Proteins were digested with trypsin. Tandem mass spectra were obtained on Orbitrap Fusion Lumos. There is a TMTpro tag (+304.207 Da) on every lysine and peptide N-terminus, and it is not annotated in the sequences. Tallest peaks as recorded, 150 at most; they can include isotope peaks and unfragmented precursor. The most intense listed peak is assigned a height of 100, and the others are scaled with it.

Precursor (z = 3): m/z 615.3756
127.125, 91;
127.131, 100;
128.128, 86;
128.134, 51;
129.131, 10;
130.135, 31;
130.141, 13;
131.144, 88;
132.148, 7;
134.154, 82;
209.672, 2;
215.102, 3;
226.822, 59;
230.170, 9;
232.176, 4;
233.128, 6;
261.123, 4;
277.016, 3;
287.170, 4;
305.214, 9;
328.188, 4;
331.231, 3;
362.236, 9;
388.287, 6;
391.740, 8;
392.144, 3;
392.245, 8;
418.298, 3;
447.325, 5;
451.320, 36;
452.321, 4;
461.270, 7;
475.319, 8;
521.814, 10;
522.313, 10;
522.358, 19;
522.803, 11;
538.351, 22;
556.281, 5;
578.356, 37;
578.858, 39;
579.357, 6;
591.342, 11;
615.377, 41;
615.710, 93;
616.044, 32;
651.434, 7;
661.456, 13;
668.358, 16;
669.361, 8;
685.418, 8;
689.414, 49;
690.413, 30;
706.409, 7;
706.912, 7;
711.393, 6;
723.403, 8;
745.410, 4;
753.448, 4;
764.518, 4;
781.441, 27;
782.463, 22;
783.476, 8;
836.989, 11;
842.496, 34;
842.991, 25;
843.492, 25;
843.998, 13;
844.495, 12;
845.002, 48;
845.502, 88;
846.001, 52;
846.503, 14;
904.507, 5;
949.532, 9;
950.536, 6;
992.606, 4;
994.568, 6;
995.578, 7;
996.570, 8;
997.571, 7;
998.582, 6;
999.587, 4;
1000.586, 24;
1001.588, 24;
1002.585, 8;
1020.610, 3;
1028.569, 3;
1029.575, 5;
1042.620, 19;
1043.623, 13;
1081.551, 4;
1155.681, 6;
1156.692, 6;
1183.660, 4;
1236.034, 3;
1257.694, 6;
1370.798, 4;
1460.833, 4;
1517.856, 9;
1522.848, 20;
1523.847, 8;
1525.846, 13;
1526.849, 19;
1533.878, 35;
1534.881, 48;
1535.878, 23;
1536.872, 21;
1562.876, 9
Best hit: no reliable match
Measured neutral mass: 1843.105 Da